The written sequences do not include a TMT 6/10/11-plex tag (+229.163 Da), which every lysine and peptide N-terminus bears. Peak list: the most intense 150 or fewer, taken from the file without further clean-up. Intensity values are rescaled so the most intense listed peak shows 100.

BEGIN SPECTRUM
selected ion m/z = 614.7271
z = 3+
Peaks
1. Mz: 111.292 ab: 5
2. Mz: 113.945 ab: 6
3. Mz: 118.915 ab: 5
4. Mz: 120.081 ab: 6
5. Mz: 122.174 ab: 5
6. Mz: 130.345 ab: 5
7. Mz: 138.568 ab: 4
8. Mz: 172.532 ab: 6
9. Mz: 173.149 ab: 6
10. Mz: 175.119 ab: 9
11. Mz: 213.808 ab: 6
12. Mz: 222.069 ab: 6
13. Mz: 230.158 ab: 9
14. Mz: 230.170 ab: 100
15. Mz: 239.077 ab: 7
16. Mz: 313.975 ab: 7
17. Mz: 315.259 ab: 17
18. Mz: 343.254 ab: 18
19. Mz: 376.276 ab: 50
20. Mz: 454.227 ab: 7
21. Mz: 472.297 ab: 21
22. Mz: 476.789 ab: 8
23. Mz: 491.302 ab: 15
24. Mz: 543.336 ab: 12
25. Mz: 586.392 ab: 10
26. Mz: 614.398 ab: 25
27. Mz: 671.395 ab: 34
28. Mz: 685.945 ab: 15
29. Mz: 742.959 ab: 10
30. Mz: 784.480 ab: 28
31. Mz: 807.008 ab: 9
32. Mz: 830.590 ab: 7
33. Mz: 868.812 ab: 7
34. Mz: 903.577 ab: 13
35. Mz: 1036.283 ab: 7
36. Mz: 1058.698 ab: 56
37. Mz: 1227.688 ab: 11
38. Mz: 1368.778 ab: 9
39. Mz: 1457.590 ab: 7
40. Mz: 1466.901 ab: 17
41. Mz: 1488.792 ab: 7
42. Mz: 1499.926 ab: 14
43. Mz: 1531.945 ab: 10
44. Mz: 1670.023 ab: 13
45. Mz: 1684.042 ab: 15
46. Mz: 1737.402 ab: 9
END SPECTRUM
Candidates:
1. IEAQLPLKDK: 99%
Molecular formula: C76[13C]12H151N16[15N]3O22
Calculated mass: 1841.1595 Da
Error: +0.0 ppm
Share of listed intensity explained: 60%
Protein: Dephospho-CoA kinase domain-containing protein (DCAKD, A0A8C0MHW8)
Location: 159-168
Species: Canis lupus
Precursor neutral mass: 1841.159 Da
Annotation: 230.170 [whole tag], 315.259 [a1+], 343.254 [b1+], 376.276 [y1+], 472.297 [b2+], 491.302 [y2+], 543.336 [b3+], 586.392 [y6++], 671.395 [b4+], 685.945 [y8++], 784.480 [b5+], 1058.698 [y5+], 1466.901 [b9+], 1499.926 [y9+]

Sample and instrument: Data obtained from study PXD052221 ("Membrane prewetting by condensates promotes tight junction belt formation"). Sample from Canis lupus familiaris. Recorded for this sample: strain: MDCK-II. Protease used: trypsin. Data were collected on Orbitrap Fusion Lumos.